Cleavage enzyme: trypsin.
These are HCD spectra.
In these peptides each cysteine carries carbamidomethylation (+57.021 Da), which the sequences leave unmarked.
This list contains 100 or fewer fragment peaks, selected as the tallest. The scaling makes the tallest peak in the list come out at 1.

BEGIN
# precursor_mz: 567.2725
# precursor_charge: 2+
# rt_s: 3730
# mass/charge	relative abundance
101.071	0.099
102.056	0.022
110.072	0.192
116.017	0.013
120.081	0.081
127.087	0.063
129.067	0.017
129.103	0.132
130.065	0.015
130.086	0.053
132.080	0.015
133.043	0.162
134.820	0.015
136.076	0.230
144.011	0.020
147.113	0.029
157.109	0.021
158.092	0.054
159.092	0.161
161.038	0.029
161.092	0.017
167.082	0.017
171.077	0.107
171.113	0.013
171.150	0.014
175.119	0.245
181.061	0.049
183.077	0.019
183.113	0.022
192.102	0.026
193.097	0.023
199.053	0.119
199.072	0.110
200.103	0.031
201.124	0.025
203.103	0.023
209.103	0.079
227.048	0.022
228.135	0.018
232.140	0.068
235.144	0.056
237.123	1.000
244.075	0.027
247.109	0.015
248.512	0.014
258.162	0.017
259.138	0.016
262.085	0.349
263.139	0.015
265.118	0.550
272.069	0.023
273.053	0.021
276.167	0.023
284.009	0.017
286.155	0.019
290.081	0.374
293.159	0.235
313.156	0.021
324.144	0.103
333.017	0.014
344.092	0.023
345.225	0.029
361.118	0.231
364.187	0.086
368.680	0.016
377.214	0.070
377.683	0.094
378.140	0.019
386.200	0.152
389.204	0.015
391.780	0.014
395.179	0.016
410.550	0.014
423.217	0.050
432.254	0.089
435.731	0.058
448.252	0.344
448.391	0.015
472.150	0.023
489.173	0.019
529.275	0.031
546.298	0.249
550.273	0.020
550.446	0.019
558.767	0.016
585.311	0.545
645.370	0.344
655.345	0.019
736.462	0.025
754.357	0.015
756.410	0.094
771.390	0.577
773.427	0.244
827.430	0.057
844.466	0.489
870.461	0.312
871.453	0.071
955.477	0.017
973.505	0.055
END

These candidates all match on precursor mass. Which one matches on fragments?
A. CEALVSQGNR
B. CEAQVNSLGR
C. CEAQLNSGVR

The answer is B. Looking at matched b and y ions, we get 6 for A, 12 for B and 8 for C.

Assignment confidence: 0.99
Peak identities:
ion	m/z
y(1)	175.119
y(2)	232.140
y(3)	345.225
y(4)	432.254
y(5)	546.298
y(6)	645.370
y(7)	773.427
y(8)	844.466
y(9)	973.505
b(2)	290.081
b(3)	361.118
b(4)	489.173
y(1)-H2O	157.109
y(1)-NH3	158.092
y(5)-NH3	529.275
y(7)-NH3	756.410
y(8)-NH3	827.430
b(2)-H2O	272.069
b(4)-NH3	472.150
a(1)	133.043
a(2)	262.085
precursor-NH3^2+	558.767
imm Q	101.071
imm E	102.056